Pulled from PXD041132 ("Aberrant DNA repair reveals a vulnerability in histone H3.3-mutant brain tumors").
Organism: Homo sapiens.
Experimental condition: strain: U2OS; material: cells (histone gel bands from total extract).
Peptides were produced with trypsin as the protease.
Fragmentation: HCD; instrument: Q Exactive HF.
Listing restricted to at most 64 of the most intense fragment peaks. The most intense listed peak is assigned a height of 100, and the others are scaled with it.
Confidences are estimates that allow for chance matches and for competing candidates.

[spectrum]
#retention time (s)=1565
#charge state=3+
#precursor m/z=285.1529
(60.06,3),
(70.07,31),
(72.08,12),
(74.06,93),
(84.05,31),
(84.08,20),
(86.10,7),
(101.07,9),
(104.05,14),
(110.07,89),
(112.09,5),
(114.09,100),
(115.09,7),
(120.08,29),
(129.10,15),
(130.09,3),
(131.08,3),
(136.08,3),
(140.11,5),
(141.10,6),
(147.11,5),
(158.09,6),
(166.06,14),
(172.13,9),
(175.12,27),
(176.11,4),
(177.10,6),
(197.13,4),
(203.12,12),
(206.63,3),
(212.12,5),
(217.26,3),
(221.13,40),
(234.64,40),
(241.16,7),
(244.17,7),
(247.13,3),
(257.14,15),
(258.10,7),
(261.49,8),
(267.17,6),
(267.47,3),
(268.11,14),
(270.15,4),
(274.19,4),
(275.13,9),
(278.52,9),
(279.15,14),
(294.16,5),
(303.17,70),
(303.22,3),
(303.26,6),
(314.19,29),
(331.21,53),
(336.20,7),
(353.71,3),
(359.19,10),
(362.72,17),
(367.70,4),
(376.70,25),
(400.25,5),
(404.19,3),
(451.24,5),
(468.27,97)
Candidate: TFHHGVR
Confidence in the match: 0.99
Error: +1.6 ppm
Share of listed intensity explained: 56%
Cleavages seen: 6 of 6
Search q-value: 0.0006
From protein: Nucleoporin Nup37 (NUP37, Q8NFH4)
Location: 68-74
Taxon: Homo sapiens
Peak identities: immonium V = 72.08; a1+ = 74.06; immonium H = 110.07; immonium R-NH3 = 112.09; immonium F = 120.08; y1-NH3+ = 158.09; y1+ = 175.12; a2+ = 221.13; y4++ = 234.64; HH-CO internal = 247.13; y2+ = 274.19; HH internal = 275.13; p-H2O+++ = 279.15; y5++ = 303.17; y3+ = 331.21; y6++ = 376.70; y4-NH3+ = 451.24; y4+ = 468.27